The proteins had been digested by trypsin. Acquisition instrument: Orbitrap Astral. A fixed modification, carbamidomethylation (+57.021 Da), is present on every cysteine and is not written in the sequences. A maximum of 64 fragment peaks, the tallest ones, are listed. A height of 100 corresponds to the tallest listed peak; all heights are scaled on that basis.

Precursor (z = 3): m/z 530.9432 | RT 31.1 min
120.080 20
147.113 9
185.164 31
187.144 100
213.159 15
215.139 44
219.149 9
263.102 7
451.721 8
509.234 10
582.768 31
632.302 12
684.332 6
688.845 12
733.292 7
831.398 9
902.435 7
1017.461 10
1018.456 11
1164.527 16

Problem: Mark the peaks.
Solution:
mz,ion
120.080,immonium F
147.113,y1
185.164,int LV-CO
187.144,a2
213.159,int LV
215.139,b2
263.102,int FD
451.721,y8++
509.234,y9++
582.768,y10++
632.302,y11++
684.332,y6
688.845,y12++
831.398,y7
902.435,y8
1017.461,y9
1018.456,y9 isotope
1164.527,y10

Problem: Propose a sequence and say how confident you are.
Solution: TLLVFDAFHDVADK
How sure: 99%

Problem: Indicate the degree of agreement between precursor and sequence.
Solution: Computed m/z 530.9436, giving -0.7 ppm error.

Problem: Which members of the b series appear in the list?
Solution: b2.

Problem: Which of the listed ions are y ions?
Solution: y1, y6, y7, y8, y9, y10, y11 and y12.

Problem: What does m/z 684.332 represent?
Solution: The annotation at m/z 684.332 is y6, which stands for the last 6 residues (HDVADK), charge 1+.